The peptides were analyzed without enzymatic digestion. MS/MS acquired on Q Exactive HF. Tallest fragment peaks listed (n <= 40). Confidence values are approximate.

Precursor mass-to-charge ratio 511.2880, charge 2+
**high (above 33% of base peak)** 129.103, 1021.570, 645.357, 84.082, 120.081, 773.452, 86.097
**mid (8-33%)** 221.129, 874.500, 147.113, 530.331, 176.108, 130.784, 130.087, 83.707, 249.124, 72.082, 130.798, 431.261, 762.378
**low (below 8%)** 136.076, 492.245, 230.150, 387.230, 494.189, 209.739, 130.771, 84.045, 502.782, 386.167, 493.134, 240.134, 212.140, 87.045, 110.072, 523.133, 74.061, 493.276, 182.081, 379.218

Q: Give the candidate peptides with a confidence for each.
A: FTKDVGNIK
Confidence in the match: 99%

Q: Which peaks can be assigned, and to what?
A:
m/z 129.103: y1-H2O
m/z 1021.570: parent
m/z 645.357: y6
m/z 84.082: K-NH3 immonium
m/z 120.081: F immonium
m/z 773.452: y7
m/z 86.097: L/I immonium
m/z 221.129: a2
m/z 874.500: y8
m/z 147.113: y1
m/z 530.331: y5
m/z 130.087: y1-NH3
m/z 249.124: b2
m/z 72.082: V immonium
m/z 431.261: y4
m/z 762.378: b7
m/z 492.245: b4
m/z 230.150: internal TK
m/z 387.230: y7^2
m/z 386.167: internal DVGN
m/z 212.140: internal TK-H2O
m/z 74.061: T immonium

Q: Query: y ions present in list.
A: y1, y4, y5, y6, y7 and y8.

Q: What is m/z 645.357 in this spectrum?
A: m/z 645.357 = y6; the last 6 residues (DVGNIK), charge 1+.

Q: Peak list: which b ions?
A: b2, b4 and b7.